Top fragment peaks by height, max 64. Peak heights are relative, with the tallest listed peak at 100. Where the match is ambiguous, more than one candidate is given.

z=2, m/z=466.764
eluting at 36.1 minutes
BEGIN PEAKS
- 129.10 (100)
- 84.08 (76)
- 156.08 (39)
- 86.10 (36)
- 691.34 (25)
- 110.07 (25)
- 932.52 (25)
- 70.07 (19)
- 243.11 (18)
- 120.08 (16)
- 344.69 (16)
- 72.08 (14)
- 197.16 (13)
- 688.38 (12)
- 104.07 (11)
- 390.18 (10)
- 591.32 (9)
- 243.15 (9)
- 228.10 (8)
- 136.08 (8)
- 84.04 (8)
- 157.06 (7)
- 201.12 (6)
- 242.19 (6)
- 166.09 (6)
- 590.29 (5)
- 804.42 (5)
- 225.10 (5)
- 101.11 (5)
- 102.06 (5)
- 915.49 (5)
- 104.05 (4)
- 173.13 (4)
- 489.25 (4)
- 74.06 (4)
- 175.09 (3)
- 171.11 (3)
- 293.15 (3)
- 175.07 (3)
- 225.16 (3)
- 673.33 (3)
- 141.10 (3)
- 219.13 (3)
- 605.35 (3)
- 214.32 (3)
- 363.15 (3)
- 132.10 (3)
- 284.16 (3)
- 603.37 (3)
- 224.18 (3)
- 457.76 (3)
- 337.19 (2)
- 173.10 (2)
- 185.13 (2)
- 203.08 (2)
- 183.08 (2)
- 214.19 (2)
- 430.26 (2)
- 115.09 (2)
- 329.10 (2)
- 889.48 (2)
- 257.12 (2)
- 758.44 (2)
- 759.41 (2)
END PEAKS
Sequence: KITTVFSH - high
Cleavages seen: 7 of 7 | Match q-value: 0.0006 | Stretches of unproven order: none
Matched peaks: [(84.08, "imm K-NH3"), (156.08, "y1"), (86.10, "imm L/I"), (691.34, "y6"), (110.07, "imm H"), (932.52, "precursor"), (243.11, "y2"), (120.08, "imm F"), (72.08, "imm V"), (390.18, "y3"), (242.19, "b2"), (590.29, "y5"), (804.42, "y7"), (225.10, "y2-H2O"), (101.11, "a1"), (489.25, "y4"), (74.06, "imm T"), (225.16, "b2-NH3"), (673.33, "y6-H2O"), (224.18, "b2-H2O"), (457.76, "precursor-H2O++"), (214.19, "a2")]

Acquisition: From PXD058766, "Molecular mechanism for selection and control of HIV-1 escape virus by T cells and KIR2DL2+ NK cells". The study's record names Homo sapiens and Human immunodeficiency virus 1. The sample: strain: CD4.221-C*12:02; material: B lymphoblastoid cells; treatment: HIV-1 NL4-3 PolV472A infection; genotype: virus Pol V472A mutant; time: 3 days post infection; extract: HLA class I peptides (W6/32 immunoprecipitation); fraction: odd fraction pool. Protease treatment was omitted before the peptides were measured. Data acquired on Q Exactive HF.